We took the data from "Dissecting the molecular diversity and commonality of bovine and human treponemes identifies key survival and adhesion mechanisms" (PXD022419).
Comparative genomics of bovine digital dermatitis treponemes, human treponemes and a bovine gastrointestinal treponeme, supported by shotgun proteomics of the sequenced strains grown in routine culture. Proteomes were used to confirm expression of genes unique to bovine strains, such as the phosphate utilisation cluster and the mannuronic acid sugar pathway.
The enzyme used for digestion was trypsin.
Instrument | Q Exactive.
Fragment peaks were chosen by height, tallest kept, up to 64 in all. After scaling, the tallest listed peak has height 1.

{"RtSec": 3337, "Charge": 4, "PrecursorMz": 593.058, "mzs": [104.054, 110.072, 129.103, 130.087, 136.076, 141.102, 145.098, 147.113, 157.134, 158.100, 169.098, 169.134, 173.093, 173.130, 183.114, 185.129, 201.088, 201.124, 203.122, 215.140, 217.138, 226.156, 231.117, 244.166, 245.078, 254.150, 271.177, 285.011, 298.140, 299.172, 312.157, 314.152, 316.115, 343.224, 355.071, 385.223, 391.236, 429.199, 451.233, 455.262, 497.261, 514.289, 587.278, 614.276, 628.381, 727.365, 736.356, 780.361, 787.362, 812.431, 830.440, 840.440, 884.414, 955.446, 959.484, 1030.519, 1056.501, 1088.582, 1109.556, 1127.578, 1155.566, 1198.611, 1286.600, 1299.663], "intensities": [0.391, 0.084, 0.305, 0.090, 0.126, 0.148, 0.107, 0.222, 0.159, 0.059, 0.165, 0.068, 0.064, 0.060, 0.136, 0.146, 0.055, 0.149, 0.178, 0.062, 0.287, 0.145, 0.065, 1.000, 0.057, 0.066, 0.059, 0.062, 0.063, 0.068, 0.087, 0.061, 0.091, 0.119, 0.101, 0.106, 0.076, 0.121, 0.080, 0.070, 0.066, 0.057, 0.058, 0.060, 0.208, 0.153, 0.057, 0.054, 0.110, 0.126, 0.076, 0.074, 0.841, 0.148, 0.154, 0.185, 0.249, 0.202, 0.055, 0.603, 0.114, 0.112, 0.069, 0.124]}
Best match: LAEDIAGGLMVTAPAESDLRDPK (99%)
Modified residues: none
Theoretical neutral mass: 2368.1944 Da
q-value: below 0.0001
From protein: 4-hydroxybutyryl-CoA dehydratase/vinylacetyl-CoA-Delta-isomerase (HMPREF9195_01869, A0AA87NQI7)
Order not shown by the fragments: L1-A2, E3-D4, I5-G8, L9-V11, S17-D18, L19-D21
Annotated peaks:
104.054 imm M
129.103 y1-H2O
130.087 y1-NH3
141.102 internal AP-CO
145.098 internal TA-CO
147.113 y1
157.134 a2
169.098 internal AP
173.093 internal TA
173.130 internal VT-CO
183.114 internal VT-H2O
185.129 b2
201.088 internal AE
201.124 internal VT
203.122 internal MV-CO
226.156 y2-H2O
231.117 internal MV
244.166 y2
245.078 internal ED
298.140 internal PAE
299.172 internal IAGG
316.115 internal AED
385.223 internal DLR
429.199 b4
628.381 y5
727.365 b8
812.431 y7-H2O
830.440 y7
959.484 y8
1030.519 y9
1109.556 y10-H2O
1127.578 y10
1198.611 y11
1299.663 y12